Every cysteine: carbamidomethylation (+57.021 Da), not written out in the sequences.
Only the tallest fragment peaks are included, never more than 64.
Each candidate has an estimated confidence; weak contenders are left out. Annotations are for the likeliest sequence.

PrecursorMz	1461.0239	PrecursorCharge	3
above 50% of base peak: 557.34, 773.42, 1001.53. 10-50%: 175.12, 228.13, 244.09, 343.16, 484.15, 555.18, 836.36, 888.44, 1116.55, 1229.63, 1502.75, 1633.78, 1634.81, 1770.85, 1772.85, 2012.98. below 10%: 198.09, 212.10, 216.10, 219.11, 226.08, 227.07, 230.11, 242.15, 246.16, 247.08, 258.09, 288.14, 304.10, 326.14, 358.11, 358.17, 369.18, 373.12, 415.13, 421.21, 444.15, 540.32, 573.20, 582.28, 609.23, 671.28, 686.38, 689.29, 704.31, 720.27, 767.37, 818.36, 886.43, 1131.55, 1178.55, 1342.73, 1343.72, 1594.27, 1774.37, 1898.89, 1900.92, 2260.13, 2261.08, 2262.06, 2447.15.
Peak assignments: y1+ (175.12), internal GSA-H2O (198.09), internal QT-H2O (212.10), internal GSA (216.10), internal AF (219.11), b2+ (228.13), internal QT (230.11), internal IQ (242.15), internal QD (244.09), y2+ (246.16), internal DM (247.08), internal DMG (304.10), b3-NH3+ (326.14), b3+ (343.16), internal QTQ (358.17), y5-NH3+ (540.32), y5+ (557.34), b7-H2O+ (671.28), y6+ (686.38), b7+ (689.29), y7+ (773.42), b8-H2O+ (818.36), b8+ (836.36), y8+ (888.44), y9+ (1001.53), y10+ (1116.55), b11+ (1178.55), y11+ (1229.63), y12+ (1342.73), y13+ (1502.75), y14+ (1633.78), y15+ (1770.85), y17+ (2012.98), y19+ (2261.08), y21+ (2447.15)
Proposed peptides:
1. VQDMGSAFIQTQQLNAAMADTFLEHMCLLDIDSEPTIAR, probability 0.99
Calculated mass: 4380.0535 Da
Intensity explained: 77%
Backbone bonds with an ion: 21 of 38
Neutral mass: 4380.050 Da
Order not shown by the fragments: V1-Q2, M4-A7, I9-T11, Q12-M18, A19-D20, T21-F22, L23-E24, P35-I37

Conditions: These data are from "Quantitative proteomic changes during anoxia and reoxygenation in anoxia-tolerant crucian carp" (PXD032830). Sample details: organism: Carassius carassius. The peptides result from digestion with trypsin. Recorded on Q Exactive.